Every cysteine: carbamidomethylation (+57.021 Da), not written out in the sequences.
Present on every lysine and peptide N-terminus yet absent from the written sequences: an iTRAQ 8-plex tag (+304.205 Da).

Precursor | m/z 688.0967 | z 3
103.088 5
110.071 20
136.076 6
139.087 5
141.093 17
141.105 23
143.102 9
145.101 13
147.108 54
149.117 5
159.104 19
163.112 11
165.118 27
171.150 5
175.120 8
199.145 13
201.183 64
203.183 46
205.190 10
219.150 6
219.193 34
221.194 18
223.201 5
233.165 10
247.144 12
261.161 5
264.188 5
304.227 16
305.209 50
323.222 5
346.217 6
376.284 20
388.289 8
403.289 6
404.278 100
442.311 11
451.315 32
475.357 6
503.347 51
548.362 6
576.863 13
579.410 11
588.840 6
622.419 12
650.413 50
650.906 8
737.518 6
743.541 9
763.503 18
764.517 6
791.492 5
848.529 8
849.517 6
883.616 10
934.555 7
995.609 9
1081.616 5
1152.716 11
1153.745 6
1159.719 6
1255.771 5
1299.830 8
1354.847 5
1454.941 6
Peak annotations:
451.32	y(1)+ +K
883.62	y(2)+ +K
442.31	y(2)++
1152.72	y(5)+ +GPD
576.86	y(5)++
404.28	b(1)+ +V
503.35	b(2)+ +V
650.41	b(3)+ +F
763.50	b(4)+ +I
376.28	a(1)+
475.36	a(2)+
622.42	a(3)+
305.21	intact tag
Proposed sequence: VVFIFGPDKK
Conf.: 0.99
Not ruled out: none close
PTMs: only the fixed ones
Monoisotopic mass: 2061.2755 Da
Precursor mass error: -3.5 ppm
Share of listed intensity explained: 38%
Cleavages seen: 7 of 9
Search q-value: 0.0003
Observed mass: 2061.268 Da

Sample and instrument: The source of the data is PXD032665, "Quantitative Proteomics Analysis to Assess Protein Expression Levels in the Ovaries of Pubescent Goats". The sample originates from Capra hircus. Conditions of this sample: strain: Anhui white goat; material: ovary; itraq mix: prepubertal and pubertal ovaries. Proteins were cut into peptides with trypsin. Spectra from Q Exactive HF.